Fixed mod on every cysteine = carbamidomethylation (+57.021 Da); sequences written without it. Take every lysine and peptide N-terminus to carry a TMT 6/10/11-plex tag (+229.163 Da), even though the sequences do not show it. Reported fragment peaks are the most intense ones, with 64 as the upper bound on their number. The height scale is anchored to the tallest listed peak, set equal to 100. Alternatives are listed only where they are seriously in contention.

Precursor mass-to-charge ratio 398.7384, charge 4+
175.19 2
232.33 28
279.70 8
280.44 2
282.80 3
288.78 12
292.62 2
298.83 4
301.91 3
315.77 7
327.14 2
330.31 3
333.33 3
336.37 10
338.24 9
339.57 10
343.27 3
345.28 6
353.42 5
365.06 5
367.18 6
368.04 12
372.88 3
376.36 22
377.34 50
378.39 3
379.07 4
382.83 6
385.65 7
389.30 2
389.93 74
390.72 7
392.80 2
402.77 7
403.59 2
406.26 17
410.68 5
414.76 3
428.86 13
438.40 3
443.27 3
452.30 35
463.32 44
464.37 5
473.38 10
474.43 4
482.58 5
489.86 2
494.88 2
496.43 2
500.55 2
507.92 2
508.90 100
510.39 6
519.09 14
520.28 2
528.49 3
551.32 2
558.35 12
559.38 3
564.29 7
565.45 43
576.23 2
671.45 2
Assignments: y1 at 376.36, y2 at 463.32, y2(2+) at 232.33, y3(2+) at 288.78, b6(2+) at 452.30, b7(2+) at 508.90, b7(3+) at 339.57, b8(2+) at 565.45, b8(3+) at 377.34, b9(3+) at 406.26, y3-18 at 558.35, y2 isotope at 464.37
Top candidate: DHNHAVLLSK
Probability: 99%
Modified residues: only the fixed ones; Chemical formula: C65[13C]8H120N18[15N]2O19; Intensity explained: 55%; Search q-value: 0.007; Protein match: E3 ubiquitin-protein ligase HERC2 (PAPYR_6903, A0ABQ8UH86); Residues the ladder does not order: D1-V6

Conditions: The sample is from Paratrimastix pyriformis. Conditions of this sample: material: cells; tmt channels: differential centrifugation subcellular fractions (LOPIT). Peptides were generated by digestion with trypsin. Recorded with CID fragmentation (instrument: Orbitrap Fusion). MS2 resolution: low (0.5 m/z tolerance).